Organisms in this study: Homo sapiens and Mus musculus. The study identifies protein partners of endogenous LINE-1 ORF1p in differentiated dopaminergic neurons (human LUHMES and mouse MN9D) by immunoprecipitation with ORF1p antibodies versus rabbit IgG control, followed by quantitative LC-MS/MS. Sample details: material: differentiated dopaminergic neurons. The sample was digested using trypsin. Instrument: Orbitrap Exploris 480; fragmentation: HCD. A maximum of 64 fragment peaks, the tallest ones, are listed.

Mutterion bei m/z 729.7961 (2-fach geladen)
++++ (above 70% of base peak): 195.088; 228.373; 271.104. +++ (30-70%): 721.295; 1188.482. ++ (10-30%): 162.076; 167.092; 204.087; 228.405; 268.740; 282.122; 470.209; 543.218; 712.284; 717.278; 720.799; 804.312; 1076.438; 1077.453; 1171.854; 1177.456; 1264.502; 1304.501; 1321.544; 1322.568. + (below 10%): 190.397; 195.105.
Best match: HGSTSGQSSSSGQHD (99%)
Precursor error: +0.6 ppm | Share of listed intensity explained: 63% | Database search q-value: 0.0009 | Precursor neutral mass: 1457.578 Da | Termini: one end was not made by the enzyme
Ion assignments: 271.104 y2 | 195.088 b2 | 1188.482 b13 | 721.295 parent-NH3 2+ | 720.799 parent-H2O 2+ | 1321.544 y14 | 1264.502 y13 | 717.278 y7 | 804.312 y8 | 282.122 b3 | 1076.438 y11 | 1304.501 y14-NH3 | 167.092 a2 | 1177.456 y12 | 543.218 y5